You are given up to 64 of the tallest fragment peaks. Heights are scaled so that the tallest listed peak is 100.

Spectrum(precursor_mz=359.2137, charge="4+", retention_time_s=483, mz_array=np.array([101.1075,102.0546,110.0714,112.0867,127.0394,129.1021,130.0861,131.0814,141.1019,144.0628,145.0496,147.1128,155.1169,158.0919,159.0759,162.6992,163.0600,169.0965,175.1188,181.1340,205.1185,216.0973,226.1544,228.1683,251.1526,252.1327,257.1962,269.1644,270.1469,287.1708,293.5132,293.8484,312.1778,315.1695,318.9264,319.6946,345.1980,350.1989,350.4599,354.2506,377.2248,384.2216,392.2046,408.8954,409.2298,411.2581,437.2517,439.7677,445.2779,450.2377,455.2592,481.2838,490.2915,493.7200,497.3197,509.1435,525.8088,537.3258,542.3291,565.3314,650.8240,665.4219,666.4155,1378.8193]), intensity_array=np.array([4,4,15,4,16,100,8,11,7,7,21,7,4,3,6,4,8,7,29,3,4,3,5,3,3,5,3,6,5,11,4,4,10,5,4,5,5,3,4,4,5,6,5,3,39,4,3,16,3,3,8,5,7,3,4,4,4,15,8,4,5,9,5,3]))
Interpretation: KSAPATGGVKKPHR
Match confidence: 0.99
Molecular formula: C62H108N22O17
Matched peaks: 101.11 is a1 | 110.07 is H immonium | 112.09 is R-NH3 immonium | 131.08 is internal-SA-CO | 141.10 is internal-AP-CO | 158.09 is y1-NH3 | 159.08 is internal-SA | 169.10 is internal-AP | 175.12 is y1 | 205.12 is y3²⁺ | 216.10 is internal-TGG | 226.15 is internal-KP | 228.17 is internal-VK | 257.20 is internal-KK | 269.16 is y4²⁺ | 270.15 is b3-NH3 | 287.17 is b3 | 293.51 is y8³⁺ | 293.85 is y8³⁺ iso1 | 312.18 is y2 | 354.25 is internal-KKP | 384.22 is b4 | 392.20 is y3-NH3 | 409.23 is y3 | 411.26 is y7²⁺ | 437.25 is b5-H2O | 439.77 is y8²⁺ | 455.26 is b5 | 481.28 is y9-H2O²⁺ | 490.29 is y9²⁺ | 525.81 is y10²⁺ | 537.33 is y4 | 565.33 is y11-H2O²⁺ | 665.42 is y5

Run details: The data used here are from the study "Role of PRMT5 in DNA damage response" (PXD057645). Sample species: Homo sapiens. Sample details: treatment: untreated. Digestion of the proteins employed trypsin. Peptides were fragmented with HCD and the spectra were recorded on Orbitrap Exploris 240.